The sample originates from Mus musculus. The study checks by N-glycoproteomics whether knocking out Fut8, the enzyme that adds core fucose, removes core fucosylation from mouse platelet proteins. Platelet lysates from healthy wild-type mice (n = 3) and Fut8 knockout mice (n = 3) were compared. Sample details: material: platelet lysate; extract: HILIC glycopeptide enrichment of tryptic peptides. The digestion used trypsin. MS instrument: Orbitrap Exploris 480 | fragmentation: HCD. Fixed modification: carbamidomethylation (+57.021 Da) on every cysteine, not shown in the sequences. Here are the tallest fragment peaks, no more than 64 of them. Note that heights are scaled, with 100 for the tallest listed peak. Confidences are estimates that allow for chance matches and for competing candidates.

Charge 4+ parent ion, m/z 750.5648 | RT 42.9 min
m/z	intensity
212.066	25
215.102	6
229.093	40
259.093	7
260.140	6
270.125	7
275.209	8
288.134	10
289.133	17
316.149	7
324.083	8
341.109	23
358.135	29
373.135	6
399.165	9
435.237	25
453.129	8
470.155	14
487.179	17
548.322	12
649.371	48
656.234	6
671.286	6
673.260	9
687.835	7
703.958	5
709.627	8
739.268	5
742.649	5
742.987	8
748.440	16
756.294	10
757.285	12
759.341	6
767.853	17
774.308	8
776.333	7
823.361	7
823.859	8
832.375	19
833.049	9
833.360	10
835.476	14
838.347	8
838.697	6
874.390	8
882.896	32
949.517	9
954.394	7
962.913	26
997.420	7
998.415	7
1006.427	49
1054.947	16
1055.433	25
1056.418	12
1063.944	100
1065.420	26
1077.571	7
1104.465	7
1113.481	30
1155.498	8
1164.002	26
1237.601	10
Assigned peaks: 212.066 [b2-NH3]; 215.102 [internal-VD]; 229.093 [b2]; 259.093 [internal-EE]; 260.140 [internal-WT-CO]; 270.125 [internal-WT-H2O]; 275.209 [y2]; 288.134 [internal-WT]; 289.133 [internal-CK]; 316.149 [internal-TVD]; 341.109 [b3-NH3]; 358.135 [b3]; 373.135 [internal-NEE]; 435.237 [y3]; 470.155 [b4-NH3]; 487.179 [b4]; 548.322 [y4]; 649.371 [y5]; 656.234 [b5-NH3]; 671.286 [y16+++]; 673.260 [b5]; 687.835 [y11++]; 709.627 [y17+++]; 742.649 [y18+++]; 742.987 [y18+++ isotope]; 748.440 [y6]; 756.294 [b6-H2O]; 757.285 [b6-NH3]; 759.341 [y12-NH3++]; 767.853 [y12++]; 774.308 [b6]; 776.333 [y19+++]; 823.361 [y13-H2O++]; 823.859 [y13-NH3++]; 832.375 [y13++]; 835.476 [y7]; 874.390 [y14-NH3++]; 882.896 [y14++]; 949.517 [y8]; 954.394 [y15-NH3++]; 962.913 [y15++]; 997.420 [y16-H2O++]; 1006.427 [y16++]; 1054.947 [y17-H2O++]; 1055.433 [y17-NH3++]; 1063.944 [y17++]; 1077.571 [y9]; 1104.465 [y18-H2O++]; 1113.481 [y18++]; 1155.498 [y19-NH3++]; 1164.002 [y19++]; 1237.601 [y10]
Matches: {"NNEEWTVDSCTECHCQNSVTICKK": "99%"}
Mods: only the fixed ones; Calculated mass: 2998.2314 Da; Precursor mass error: -0.4 ppm; Explained intensity: 88%; Cleavages seen: 21 of 23; From protein: Thrombospondin-1 (Thbs1, P35441); Species: Mus musculus; Residues whose order the peaks leave open: none